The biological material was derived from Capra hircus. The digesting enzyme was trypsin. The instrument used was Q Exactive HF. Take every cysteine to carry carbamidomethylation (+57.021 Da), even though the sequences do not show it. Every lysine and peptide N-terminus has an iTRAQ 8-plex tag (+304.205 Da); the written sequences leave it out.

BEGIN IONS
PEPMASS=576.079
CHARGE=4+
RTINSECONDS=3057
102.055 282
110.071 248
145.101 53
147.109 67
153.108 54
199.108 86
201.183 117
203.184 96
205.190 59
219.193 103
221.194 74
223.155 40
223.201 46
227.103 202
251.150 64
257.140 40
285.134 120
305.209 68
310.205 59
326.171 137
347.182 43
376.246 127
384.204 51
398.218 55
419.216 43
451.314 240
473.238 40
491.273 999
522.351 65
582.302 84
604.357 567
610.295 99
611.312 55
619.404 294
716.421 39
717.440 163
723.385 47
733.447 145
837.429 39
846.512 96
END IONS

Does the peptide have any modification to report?
No, there is none to report.

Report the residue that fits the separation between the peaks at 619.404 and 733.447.
Observed 114.043, residue mass 114.043, matched to asparagine (N).

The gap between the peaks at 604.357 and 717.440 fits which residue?
The peaks are 113.083 apart, matching leucine or isoleucine (L/I) with residue mass 113.084.

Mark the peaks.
{"451.314": "y1", "522.351": "y2", "619.404": "y3", "310.205": "y3++", "733.447": "y4", "376.246": "b1", "491.273": "b2", "604.357": "b3", "717.440": "b4", "716.421": "y4-NH3", "199.108": "int(EP-CO)", "223.155": "int(HL-CO)", "227.103": "int(EP)", "251.150": "int(HL)", "257.140": "int(FH-CO)", "285.134": "int(FH)", "326.171": "int(PEV)", "398.218": "int(FHL)", "473.238": "int(PEVF)", "610.295": "int(PEVFH)", "102.055": "Imm-E", "110.071": "Imm-H", "305.209": "tag ion"}

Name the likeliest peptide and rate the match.
#1 ADLLEPEVFHLNPAK (near certain)

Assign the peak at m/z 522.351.
The ion y2 gives the peak at m/z 522.351; it corresponds to the last 2 residues (AK), charge 1+.